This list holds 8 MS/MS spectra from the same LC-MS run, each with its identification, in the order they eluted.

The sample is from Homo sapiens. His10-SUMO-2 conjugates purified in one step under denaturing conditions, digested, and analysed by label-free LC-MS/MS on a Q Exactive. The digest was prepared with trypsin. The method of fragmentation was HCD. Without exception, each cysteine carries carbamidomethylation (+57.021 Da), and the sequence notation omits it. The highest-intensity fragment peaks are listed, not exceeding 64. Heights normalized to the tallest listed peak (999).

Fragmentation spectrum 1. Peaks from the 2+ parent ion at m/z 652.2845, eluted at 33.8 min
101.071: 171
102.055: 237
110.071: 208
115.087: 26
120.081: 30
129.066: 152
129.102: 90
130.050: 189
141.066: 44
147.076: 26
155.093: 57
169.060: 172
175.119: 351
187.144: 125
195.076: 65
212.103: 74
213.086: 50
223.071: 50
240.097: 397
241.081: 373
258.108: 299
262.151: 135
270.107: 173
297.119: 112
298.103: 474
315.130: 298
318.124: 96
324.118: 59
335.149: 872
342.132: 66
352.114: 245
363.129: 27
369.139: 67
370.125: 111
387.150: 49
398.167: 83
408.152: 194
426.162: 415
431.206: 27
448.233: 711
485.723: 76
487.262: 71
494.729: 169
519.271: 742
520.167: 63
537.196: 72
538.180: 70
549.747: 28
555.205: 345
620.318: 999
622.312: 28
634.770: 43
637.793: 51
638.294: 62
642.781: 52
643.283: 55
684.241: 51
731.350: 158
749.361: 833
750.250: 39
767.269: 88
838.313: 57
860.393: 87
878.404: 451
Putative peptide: [Gln->pyro-Glu]-QGEQEETALCR (99%)
Elemental formula: C51H82N16O22S | Order not shown by the fragments: Q1-G2
Matched peaks:
101.071  immonium Q
102.055  immonium E
141.066  a2
169.060  b2
175.119  y1
240.097  internal-EQ-H2O
258.108  internal-EQ
270.107  a3
297.119  internal-GEQ-H2O
298.103  b3
315.130  internal-GEQ
318.124  y2-NH3
335.149  y2
369.139  internal-EQE-H2O
387.150  internal-EQE
398.167  a4
408.152  b4-H2O
426.162  b4
431.206  y3-NH3
448.233  y3
494.729  y8-H2O(2+)
519.271  y4
537.196  b5-H2O
538.180  b5-NH3
555.205  b5
620.318  y5
643.283  p-H2O(2+)
684.241  b6
731.350  y6-H2O
749.361  y6
838.313  b8-H2O
860.393  y7-H2O
878.404  y7

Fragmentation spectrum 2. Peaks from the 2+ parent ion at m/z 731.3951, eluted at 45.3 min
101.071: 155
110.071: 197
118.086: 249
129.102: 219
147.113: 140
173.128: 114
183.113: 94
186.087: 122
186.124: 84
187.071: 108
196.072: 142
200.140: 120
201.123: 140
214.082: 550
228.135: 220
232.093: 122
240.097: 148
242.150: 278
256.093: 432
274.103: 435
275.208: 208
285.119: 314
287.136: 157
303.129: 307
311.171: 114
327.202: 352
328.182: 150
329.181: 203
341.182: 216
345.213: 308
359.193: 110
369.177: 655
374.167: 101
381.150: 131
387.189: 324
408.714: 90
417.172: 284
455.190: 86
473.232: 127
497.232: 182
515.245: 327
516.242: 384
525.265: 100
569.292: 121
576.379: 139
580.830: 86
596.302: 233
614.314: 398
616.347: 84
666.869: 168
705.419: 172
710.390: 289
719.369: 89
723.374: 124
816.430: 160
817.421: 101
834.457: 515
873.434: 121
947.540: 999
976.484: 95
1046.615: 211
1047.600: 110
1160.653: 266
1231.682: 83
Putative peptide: [Acetyl]-STANVLEETTVKK (99%)
Elemental formula: C62H108N16O24 | Order not shown by the fragments: T9-V11
Matched peaks:
129.102  y1-H2O
147.113  y1
275.208  y2
287.136  internal-TAN
327.202  internal-NVL
497.232  b5-H2O
515.245  b5
576.379  y5
580.830  y10(2+)
616.347  y11(2+)
666.869  y12(2+)
705.419  y6
817.421  y7-NH3
834.457  y7
947.540  y8
1046.615  y9
1160.653  y10
1231.682  y11

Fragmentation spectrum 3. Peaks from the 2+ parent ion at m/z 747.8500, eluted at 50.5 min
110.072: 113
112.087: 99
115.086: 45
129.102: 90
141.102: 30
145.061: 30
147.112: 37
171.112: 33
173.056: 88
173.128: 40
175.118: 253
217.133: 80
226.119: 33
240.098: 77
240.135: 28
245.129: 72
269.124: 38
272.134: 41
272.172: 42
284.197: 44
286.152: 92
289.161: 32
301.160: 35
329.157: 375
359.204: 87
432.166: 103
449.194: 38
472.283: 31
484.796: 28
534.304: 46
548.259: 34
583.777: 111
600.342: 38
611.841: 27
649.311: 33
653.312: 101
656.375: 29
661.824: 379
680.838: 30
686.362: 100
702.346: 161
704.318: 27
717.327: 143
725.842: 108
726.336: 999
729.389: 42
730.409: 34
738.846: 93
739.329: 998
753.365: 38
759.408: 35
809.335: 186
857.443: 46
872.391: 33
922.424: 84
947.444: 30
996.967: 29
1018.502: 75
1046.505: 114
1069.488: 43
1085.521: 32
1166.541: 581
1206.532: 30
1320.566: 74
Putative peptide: [Carbamyl]-ERPFICTVCNR (99%)
Elemental formula: C61H99N21O19S2 | Order not shown by the fragments: none
Matched peaks:
112.087  immonium R-NH3
145.061  a1
173.056  b1
175.118  y1
217.133  internal-PF-CO
245.129  internal-PF
272.134  y2-NH3
289.161  y2
301.160  a2
329.157  b2
432.166  y3-NH3
449.194  y3
548.259  y4
583.777  y9(2+)
649.311  y5
653.312  y10-NH3(2+)
661.824  y10(2+)
686.362  b5
738.846  p-H2O(2+)
739.329  p-NH3(2+)
809.335  y6
922.424  y7
947.444  b7
1046.505  b8
1069.488  y8
1166.541  y9
1206.532  b9
1320.566  b10

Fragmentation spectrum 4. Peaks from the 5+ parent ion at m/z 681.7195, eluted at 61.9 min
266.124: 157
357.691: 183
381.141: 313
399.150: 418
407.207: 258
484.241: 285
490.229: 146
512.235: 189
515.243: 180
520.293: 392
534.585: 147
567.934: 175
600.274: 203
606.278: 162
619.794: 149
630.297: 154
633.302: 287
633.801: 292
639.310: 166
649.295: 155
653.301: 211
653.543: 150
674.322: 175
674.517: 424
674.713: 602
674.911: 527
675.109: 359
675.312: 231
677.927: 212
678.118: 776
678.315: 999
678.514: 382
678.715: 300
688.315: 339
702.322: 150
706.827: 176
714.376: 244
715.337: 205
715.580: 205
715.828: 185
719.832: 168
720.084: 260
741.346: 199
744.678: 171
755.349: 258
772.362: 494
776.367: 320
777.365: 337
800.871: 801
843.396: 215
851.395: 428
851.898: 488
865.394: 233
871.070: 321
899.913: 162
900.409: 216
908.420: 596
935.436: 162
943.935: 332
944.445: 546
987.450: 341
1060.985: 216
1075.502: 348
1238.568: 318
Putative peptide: QETGIAGHPTYQFSANTGPAHYMTEGHLTMR via the M+1 peak (90%)
Elemental formula: C147H219N43O47S2 | Order not shown by the fragments: Q1-A6, G7-Q12, P19-A20, M23-E25, G26-H27, T29-R31
Matched peaks:
266.124  internal-AGH
357.691  y6(2+)
399.150  b4-NH3
407.207  y3
490.229  internal-PTYQ
512.235  b5-NH3
515.243  y13(3+)
520.293  y4
567.934  y15(3+)
619.794  y10(2+)
633.302  b12-H2O(2+)
633.801  b12-NH3(2+)
639.310  b7-H2O
678.118  p-NH3(5+)
678.315  p-NH3(5+) iso1
678.514  p-NH3(5+) iso2
678.715  p-NH3(5+) iso3
688.315  y11(2+)
706.827  b13-H2O(2+)
714.376  y6
772.362  y13(2+)
776.367  b8-H2O
777.365  b8-H2O iso1
800.871  y14(2+)
851.395  y15(2+)
851.898  b16(2+)
899.913  y16-NH3(2+)
900.409  y16-NH3(2+) iso1
908.420  y16(2+)
935.436  y25(3+)
943.935  y17(2+)
987.450  y18(2+)
1060.985  y19(2+)
1075.502  y9
1238.568  y10

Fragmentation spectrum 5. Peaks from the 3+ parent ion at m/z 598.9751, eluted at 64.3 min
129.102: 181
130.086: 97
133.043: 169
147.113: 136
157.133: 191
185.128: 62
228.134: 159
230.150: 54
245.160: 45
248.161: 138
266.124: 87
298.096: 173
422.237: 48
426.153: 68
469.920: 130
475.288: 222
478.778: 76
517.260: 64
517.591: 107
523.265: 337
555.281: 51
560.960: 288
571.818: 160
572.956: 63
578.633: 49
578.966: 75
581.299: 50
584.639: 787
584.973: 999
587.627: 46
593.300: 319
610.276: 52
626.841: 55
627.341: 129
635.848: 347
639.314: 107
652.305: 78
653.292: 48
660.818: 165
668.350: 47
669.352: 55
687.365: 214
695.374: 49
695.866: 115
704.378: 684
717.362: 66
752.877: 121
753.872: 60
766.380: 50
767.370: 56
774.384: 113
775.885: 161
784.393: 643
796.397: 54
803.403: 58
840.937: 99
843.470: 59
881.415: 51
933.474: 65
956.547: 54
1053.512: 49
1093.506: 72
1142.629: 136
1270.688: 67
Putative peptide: [Carbamyl]-ALCHQWLRPDLNTK (99%)
Elemental formula: C78H123N25O22S | Order not shown by the fragments: P9-D10
Matched peaks:
129.102  y1-H2O
130.086  y1-NH3
133.043  immonium C(cam)
147.113  y1
228.134  b2
230.150  y2-H2O
248.161  y2
266.124  internal-HQ
298.096  internal-CH
422.237  y7(2+)
426.153  internal-CHQ
469.920  y11(3+)
475.288  y4
478.778  y8(2+)
523.265  y12(3+)
560.960  y13(3+)
571.818  y9(2+)
593.300  p-NH3(3+)
626.841  y10-H2O(2+)
627.341  y10-NH3(2+)
635.848  y10(2+)
652.305  b10-NH3(2+)
660.818  b10(2+)
669.352  y6-H2O
687.365  y6
695.374  y11-H2O(2+)
695.866  y11-NH3(2+)
704.378  y11(2+)
717.362  b11(2+)
774.384  b12(2+)
775.885  y12-NH3(2+)
784.393  y12(2+)
840.937  y13(2+)
843.470  y7
956.547  y8
1142.629  y9
1270.688  y10

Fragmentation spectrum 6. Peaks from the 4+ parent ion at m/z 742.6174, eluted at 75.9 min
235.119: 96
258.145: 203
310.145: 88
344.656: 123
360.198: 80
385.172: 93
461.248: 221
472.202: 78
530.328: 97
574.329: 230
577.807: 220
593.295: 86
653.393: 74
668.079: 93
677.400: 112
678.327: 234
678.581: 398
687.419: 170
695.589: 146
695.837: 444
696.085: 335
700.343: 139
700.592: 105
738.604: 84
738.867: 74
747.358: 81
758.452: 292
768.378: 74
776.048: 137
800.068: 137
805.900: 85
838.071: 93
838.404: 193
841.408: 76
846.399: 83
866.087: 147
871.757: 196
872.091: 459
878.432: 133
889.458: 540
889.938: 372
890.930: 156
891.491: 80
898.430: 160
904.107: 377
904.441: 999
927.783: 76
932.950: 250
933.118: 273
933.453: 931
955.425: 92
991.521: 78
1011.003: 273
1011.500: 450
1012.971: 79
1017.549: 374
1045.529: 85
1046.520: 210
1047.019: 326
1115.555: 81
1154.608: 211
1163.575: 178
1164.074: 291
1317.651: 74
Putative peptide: GLSPTDAPHAGVSPAEYYHQMALLTGQR (99%)
Elemental formula: C130H199N37O41S | Order not shown by the fragments: G1-L2, D6-A7, P8-H9, G11-V12, P14-Y18, Q20-M21, G26-R28
Matched peaks:
258.145  b3
360.198  y3
385.172  internal-PTDA
461.248  y4
574.329  y5
577.807  y10(2+)
593.295  y15(3+)
687.419  y6
758.452  y7
776.048  y21(3+)
838.071  y23(3+)
838.404  y23(3+) iso1
871.757  y24(3+)
872.091  y24(3+) iso1
898.430  b18-H2O(2+)
904.107  y25(3+)
904.441  y25(3+) iso1
932.950  y16(2+)
933.118  y26(3+)
1011.003  y18(2+)
1011.500  y18(2+) iso1
1017.549  y9
1046.520  y19(2+)
1047.019  y19(2+) iso1
1154.608  y10
1163.575  y21(2+)
1164.074  y21(2+) iso1

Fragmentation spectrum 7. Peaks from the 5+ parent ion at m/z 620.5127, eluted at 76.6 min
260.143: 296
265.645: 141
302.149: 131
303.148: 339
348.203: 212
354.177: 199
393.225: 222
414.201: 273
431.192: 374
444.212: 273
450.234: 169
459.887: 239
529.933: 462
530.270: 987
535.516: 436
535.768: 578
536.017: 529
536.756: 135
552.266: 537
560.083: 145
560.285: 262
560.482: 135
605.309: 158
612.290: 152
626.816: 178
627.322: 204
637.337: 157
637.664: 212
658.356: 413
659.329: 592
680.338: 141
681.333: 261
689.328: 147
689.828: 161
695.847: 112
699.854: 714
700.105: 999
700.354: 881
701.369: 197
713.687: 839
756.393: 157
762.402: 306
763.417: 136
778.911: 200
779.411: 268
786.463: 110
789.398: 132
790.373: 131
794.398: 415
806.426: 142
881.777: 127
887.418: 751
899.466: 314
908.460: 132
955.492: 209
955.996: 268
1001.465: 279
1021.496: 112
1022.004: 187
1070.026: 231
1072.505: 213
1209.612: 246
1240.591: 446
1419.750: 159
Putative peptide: [Carbamyl]-MKPGFEVKPPELDPLHPAANPMEHFAR (98%)
Elemental formula: C140H212N38O38S2 | Order not shown by the fragments: M1-K2, P3-E6, V7-K8, P10-E11, L12-D13, P14-L15, P17-A18, F25-R27
Matched peaks:
265.645  y4(2+)
302.149  internal-PGF
303.148  b2
348.203  internal-PLH
354.177  internal-PAAN
393.225  y3
414.201  y11(3+)
431.192  internal-PGFE
444.212  y7(2+)
459.887  y12(3+)
529.933  y14(3+)
536.756  y9(2+)
552.266  internal-PPELD
560.083  y25(5+)
560.285  y25(5+) iso1
560.482  y25(5+) iso2
612.290  y11-NH3(2+)
658.356  internal-PGFEVK
659.329  y5
681.333  y18(3+)
689.328  y12(2+)
689.828  y12(2+) iso1
713.687  y19(3+)
756.393  b13(2+)
789.398  y21(3+)
790.373  y6
794.398  y14(2+)
887.418  y7
908.460  y16(2+)
1001.465  y8
1021.496  y18(2+)
1022.004  y18(2+) iso1
1070.026  y19(2+)
1072.505  y9
1240.591  y11

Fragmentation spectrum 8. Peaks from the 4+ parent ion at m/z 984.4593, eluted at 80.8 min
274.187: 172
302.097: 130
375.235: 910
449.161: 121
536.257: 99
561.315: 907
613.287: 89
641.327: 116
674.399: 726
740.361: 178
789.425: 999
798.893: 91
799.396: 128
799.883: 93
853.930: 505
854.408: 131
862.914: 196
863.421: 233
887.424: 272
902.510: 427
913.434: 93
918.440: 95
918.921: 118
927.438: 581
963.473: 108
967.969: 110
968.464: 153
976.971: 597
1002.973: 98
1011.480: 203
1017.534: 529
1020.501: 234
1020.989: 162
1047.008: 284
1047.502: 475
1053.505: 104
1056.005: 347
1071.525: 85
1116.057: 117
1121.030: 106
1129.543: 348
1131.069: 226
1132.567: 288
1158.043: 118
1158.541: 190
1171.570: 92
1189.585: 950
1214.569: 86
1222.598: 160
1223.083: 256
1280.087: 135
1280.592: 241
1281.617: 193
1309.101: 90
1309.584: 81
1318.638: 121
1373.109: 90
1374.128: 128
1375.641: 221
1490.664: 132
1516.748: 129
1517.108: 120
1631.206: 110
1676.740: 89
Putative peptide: NLHTHHFPSPLSNNQEVSAFGEDGEGDDLDLWTVR via the M+1 peak (90%)
Elemental formula: C171H249N49O59 | Order not shown by the fragments: N1-H6, P8-S9, P10-L11, S12-N14, V34-R35
Matched peaks:
274.187  y2
302.097  internal-GED
375.235  y3
536.257  b9(2+)
561.315  y4
641.327  b11(2+)
674.399  y5
740.361  b6
789.425  y6
798.893  b14(2+)
799.396  b14(2+) iso1
854.408  b15-NH3(2+)
862.914  b15(2+)
863.421  b15(2+) iso1
887.424  b7
902.510  y7
918.440  b16-H2O(2+)
918.921  b16-NH3(2+)
927.438  b16(2+)
967.969  b17-H2O(2+)
968.464  b17-NH3(2+)
976.971  b17(2+)
1011.480  b18-H2O(2+)
1017.534  y8
1020.501  b18(2+)
1047.008  b19-H2O(2+)
1047.502  b19-NH3(2+)
1053.505  b9-H2O
1056.005  b19(2+)
1071.525  b9
1121.030  b20-NH3(2+)
1129.543  b20(2+)
1132.567  y9
1158.043  b21(2+)
1158.541  b21(2+) iso1
1171.570  y10-H2O
1189.585  y10
1280.087  b23(2+)
1280.592  b23(2+) iso1
1318.638  y11
1373.109  b25(2+)
1375.641  y12
1490.664  y13
1676.740  y15